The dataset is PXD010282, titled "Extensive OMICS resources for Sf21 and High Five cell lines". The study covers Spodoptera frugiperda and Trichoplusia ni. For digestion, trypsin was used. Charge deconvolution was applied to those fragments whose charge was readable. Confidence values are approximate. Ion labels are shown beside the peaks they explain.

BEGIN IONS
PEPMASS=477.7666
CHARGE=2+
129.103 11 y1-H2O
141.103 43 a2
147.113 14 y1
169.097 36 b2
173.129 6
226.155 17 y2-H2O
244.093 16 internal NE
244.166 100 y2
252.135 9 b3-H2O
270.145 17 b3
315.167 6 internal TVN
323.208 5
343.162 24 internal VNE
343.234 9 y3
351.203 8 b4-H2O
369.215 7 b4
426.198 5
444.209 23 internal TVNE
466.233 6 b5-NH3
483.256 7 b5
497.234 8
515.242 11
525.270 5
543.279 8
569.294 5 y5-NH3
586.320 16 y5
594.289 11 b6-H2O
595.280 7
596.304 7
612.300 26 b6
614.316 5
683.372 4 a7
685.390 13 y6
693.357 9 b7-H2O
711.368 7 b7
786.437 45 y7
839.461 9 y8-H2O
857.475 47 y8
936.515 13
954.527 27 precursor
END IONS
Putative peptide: PATVNEVPK (prob. 99%)
Calculated mass: 953.5182 Da
Precursor mass error: +0.5 ppm
Share of listed intensity explained: 88%
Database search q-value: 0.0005
Protein's organism: Trichoplusia ni
Measured neutral mass: 953.519 Da
Specificity: one end was not made by the enzyme
Order not shown by the fragments: none